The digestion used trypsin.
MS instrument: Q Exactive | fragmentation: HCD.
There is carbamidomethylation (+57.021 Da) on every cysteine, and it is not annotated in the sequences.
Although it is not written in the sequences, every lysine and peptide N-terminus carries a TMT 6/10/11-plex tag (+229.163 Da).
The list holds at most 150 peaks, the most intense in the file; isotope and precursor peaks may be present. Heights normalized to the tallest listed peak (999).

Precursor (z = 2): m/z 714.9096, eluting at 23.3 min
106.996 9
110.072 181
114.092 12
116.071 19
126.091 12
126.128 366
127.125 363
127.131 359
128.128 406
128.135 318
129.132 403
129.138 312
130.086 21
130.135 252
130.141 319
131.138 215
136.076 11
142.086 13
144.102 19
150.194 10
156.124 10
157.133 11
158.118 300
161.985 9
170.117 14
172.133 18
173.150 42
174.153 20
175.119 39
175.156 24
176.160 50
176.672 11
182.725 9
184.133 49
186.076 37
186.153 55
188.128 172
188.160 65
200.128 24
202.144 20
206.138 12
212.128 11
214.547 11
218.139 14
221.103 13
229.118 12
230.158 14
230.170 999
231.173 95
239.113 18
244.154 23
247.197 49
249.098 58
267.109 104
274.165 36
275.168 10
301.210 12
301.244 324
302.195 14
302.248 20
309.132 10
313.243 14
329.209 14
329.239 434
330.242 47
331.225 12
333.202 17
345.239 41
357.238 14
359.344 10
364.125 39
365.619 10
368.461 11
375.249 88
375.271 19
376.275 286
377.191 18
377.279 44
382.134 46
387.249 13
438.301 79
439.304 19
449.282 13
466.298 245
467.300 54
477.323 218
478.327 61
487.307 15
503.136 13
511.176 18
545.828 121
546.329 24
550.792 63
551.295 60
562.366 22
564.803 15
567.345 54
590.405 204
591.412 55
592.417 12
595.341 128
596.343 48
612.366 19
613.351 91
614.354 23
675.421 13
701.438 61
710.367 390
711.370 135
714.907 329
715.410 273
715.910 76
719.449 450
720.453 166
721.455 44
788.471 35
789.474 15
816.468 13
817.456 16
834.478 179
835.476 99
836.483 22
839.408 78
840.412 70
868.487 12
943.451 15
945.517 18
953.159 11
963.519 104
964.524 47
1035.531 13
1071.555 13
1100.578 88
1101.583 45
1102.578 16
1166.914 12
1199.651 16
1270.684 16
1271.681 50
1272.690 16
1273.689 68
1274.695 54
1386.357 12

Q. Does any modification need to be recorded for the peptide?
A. Yes, specifically deamidation on N4.

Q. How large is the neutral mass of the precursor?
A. 1427.805 Da, which is the difference m/z − 1.00728 multiplied by 2.

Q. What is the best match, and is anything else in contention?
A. VHEN(deam)EITK (99%)

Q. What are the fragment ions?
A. 230.170 (whole tag) | 719.449 (y4) | 329.239 (b1) | 128.128 (tag reporter) | 129.132 (tag reporter) | 710.367 (b4) | 126.128 (tag reporter) | 127.125 (tag reporter) | 127.131 (tag reporter) | 714.907 (p++) | 301.244 (a1) | 130.141 (tag reporter) | 128.135 (tag reporter) | 129.138 (tag reporter) | 376.275 (y1) | 715.410 (p++ M+1) | 130.135 (tag reporter) | 466.298 (b2) | 477.323 (y2) | 131.138 (tag reporter) | 590.405 (y3) | 110.072 (immonium H) | 834.478 (y5) | 720.453 (y4 M+1) | 711.370 (b4 M+1) | 595.341 (b3) | 963.519 (y6) | 267.109 (internal-HE) | 835.476 (y5 M+1) | 231.173 (whole tag M+1) | 1100.578 (y7) | 438.301 (a2) | 839.408 (b5) | 715.910 (p++ M+2) | 840.412 (b5 M+1) | 550.792 (y7++) | 701.438 (y4-H2O) | 478.327 (y2 M+1) | 551.295 (y7++ M+1) | 249.098 (internal-HE-H2O) | 591.412 (y3 M+1) | 567.345 (a3) | 467.300 (b2 M+1) | 596.343 (b3 M+1) | 330.242 (b1 M+1) | 964.524 (y6 M+1) | 382.134 (internal-HEN(deam)) | 1101.583 (y7 M+1) | 721.455 (y4 M+2) | 377.279 (y1 M+1) | 364.125 (internal-HEN(deam)-H2O) | 836.483 (y5 M+2) | 302.248 (a1 M+1) | 439.304 (a2 M+1) | 511.176 (internal-HEN(deam)E) | 945.517 (y6-H2O) | 239.113 (internal-HE-CO) | 817.456 (y5-NH3) | 1102.578 (y7 M+2) | 816.468 (y5-H2O) | 1035.531 (b7-H2O) | 592.417 (y3 M+2)

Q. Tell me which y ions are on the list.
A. y1, y2, y3, y4, y5, y6 and y7.

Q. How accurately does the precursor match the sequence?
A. The theoretical m/z is 714.9086, which gives an error of +1.4 ppm.

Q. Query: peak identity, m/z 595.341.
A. You are looking at b3 at m/z 595.341, which corresponds to the first 3 residues (VHE), charge 1+.

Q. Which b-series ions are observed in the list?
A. b1, b2, b3, b4 and b5.